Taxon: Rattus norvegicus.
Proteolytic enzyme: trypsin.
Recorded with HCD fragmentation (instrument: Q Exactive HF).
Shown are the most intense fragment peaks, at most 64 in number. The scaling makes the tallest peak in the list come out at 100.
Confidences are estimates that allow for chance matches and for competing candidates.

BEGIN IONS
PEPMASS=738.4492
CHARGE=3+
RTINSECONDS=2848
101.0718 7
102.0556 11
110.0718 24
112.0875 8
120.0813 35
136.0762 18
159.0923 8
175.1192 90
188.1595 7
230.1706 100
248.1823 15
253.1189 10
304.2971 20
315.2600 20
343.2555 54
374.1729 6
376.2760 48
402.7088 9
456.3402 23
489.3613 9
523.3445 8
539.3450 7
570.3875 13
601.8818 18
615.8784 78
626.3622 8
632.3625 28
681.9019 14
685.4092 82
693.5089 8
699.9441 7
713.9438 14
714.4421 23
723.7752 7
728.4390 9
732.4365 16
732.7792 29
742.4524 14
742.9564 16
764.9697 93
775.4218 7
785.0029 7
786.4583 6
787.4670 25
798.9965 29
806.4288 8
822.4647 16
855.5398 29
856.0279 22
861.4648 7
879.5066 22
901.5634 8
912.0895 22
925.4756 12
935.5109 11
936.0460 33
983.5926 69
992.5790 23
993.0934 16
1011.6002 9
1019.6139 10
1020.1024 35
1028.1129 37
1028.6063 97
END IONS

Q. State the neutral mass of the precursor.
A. From (m/z − 1.00728) × 3 we get 2212.326 Da.

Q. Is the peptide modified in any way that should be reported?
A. Yes, the peptide bears a TMT 6/10/11-plex tag on the N-terminus and a TMT 6/10/11-plex tag on K7.

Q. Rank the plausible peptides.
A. (tmt)-LLNDTSK(tmt)PVGLLLSER
Confidence in the match: 0.99

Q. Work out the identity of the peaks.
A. 102.0556 immonium E, 112.0875 immonium R-NH3, 175.1192 y1, 230.1706 whole tag, 315.2600 a1, 343.2555 b1, 374.1729 y3-NH3, 456.3402 b2, 570.3875 b3, 615.8784 b7(2+), 685.4092 b4, 713.9438 b9(2+), 714.4421 y11(2+), 732.4365 p-H2O(3+), 732.7792 p-NH3(3+), 742.4524 b10(2+), 742.9564 b10(2+) isotope, 764.9697 y12(2+), 786.4583 b5, 787.4670 y7, 798.9965 b11(2+), 855.5398 b12(2+), 879.5066 y14(2+), 912.0895 b13(2+), 936.0460 y15(2+), 983.5926 y9, 1011.6002 b15-NH3(2+), 1020.1024 b15(2+)

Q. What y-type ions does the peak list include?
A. y1, y7, y9, y11, y12, y14 and y15.